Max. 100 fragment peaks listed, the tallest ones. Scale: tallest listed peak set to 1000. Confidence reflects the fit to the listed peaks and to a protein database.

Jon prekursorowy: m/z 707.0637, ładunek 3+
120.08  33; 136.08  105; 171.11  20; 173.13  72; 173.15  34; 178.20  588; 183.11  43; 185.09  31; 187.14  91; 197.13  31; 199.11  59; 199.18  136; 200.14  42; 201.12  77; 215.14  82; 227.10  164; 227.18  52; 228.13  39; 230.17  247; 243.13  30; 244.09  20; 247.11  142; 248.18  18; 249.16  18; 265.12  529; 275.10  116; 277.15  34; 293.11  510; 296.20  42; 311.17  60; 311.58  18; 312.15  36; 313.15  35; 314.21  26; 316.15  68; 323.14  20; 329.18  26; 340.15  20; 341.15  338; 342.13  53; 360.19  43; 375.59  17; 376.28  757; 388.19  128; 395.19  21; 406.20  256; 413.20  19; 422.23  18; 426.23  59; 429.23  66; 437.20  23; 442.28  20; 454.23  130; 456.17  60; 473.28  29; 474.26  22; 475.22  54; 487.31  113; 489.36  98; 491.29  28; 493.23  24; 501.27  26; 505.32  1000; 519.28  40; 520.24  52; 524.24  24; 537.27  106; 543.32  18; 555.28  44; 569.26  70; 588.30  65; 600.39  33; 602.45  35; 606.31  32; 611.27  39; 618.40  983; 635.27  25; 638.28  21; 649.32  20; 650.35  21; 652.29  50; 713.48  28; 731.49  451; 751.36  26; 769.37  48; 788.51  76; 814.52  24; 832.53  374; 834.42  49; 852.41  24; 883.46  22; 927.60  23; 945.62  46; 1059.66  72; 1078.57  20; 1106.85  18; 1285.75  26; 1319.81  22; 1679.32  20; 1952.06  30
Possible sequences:
1) EYLISLDPENLTLLEK[TMT6plex] 0.99
Calculated monoisotopic mass: 2118.1663 Da
Precursor mass error: +1.4 ppm
Matched intensity: 78%
Backbone bonds with an ion: 12 of 15
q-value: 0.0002
From protein: Peroxisomal carnitine O-octanoyltransferase (Crot, Q9DC50)
Order taken from the database: E1-Y2, L6-D7, P8-E9
Annotation:
m/z 376.28: y(1)
m/z 505.32: y(2)
m/z 618.40: y(3)
m/z 731.49: y(4)
m/z 832.53: y(5)
m/z 945.62: y(6)
m/z 1059.66: y(7)
m/z 1285.75: y(9)
m/z 293.11: b(2)
m/z 406.20: b(3)
m/z 519.28: b(4)
m/z 606.31: b(5)
m/z 834.42: b(7)
m/z 487.31: y(2)-H2O
m/z 600.39: y(3)-H2O
m/z 713.48: y(4)-H2O
m/z 814.52: y(5)-H2O
m/z 927.60: y(6)-H2O
m/z 275.10: b(2)-H2O
m/z 388.19: b(3)-H2O
m/z 501.27: b(4)-H2O
m/z 588.30: b(5)-H2O
m/z 265.12: a(2)
m/z 491.29: a(4)
m/z 173.13: internal IS-CO
m/z 183.11: internal IS-H2O
m/z 187.14: internal LT-CO
m/z 197.13: internal LT-H2O
m/z 199.11: internal PE-CO
m/z 199.18: internal LI-CO
m/z 200.14: internal NL-CO
m/z 201.12: internal IS
m/z 215.14: internal LT
m/z 227.10: internal PE
m/z 227.18: internal LI
m/z 228.13: internal NL
m/z 243.13: internal LE
m/z 244.09: internal EN
m/z 249.16: internal YL-CO
m/z 277.15: internal YL
m/z 296.20: internal LIS-H2O
m/z 311.17: internal NLT-H2O
m/z 314.21: internal LIS
m/z 316.15: internal SLD
m/z 323.14: internal PEN-H2O
m/z 329.18: internal NLT
m/z 341.15: internal PEN
m/z 342.13: internal DPE
m/z 413.20: internal SLDP
m/z 429.23: internal ISLD
m/z 454.23: internal PENL
m/z 456.17: internal DPEN
m/z 555.28: internal PENLT
m/z 136.08: imm. Y
m/z 230.17: intact tag

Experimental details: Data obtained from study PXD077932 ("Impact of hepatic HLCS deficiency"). The sample was taken from Mus musculus. Conditions of this sample: run type: fraction series; material: liver; genotype: Hlcs floxed; time: 24 h fasted; tmt mix: eGFP-injected control and iCre-injected Hlcs liver knockout; fraction: 1. The digest was prepared with trypsin. Mass spectrometer: Orbitrap Fusion Lumos. Fragmentation method: HCD.